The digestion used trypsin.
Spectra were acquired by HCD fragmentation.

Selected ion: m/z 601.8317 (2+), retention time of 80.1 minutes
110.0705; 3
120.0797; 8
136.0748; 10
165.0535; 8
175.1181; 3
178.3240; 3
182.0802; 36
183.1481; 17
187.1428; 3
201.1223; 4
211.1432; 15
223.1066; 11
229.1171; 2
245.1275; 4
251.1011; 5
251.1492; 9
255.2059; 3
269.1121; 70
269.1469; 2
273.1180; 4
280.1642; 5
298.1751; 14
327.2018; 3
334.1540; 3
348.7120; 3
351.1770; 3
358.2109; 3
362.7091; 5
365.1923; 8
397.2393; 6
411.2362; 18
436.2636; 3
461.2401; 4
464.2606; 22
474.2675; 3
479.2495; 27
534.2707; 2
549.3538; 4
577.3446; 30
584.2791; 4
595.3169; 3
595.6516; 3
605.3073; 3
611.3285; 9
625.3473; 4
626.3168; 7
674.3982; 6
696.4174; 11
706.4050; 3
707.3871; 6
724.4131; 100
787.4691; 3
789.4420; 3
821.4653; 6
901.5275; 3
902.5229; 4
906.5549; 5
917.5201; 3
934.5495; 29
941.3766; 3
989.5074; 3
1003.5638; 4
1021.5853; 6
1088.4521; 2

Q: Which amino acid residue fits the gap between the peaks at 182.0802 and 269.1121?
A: Taking the difference yields 87.0319, in agreement with serine (S), residue mass 87.0320.

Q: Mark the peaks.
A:
  110.07 immonium H
  120.08 immonium F
  136.07 immonium Y
  182.08 y1
  183.15 internal PI-CO
  201.12 internal IS
  211.14 internal PI
  245.13 internal FP
  251.10 y2-H2O
  251.15 b2
  269.11 y2
  280.16 internal PIS-H2O
  298.18 internal PIS
  327.20 internal NVL
  351.18 internal HNV
  358.21 internal LFP
  362.71 b6^2+
  365.19 b3
  411.24 b7^2+
  436.26 a4
  461.24 y4-H2O
  464.26 b4
  474.27 internal NVLF
  479.25 y4
  549.35 a5
  577.34 b5
  626.32 y5
  696.42 a6
  706.41 b6-H2O
  707.39 b6-NH3
  724.41 b6
  821.47 b7
  906.55 a8
  917.52 b8-NH3
  934.55 b8
  1003.56 b9-H2O
  1021.59 b9

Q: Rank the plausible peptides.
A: LHNVLFPISY
Match probability: 99%

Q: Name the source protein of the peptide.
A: N-acetyltransferase domain-containing protein (FGENESH: predicted gene_6.470, A0A0K3CGH0, Rhodotorula toruloides), residues 47 to 56 (other genes whose proteins hold it: 2).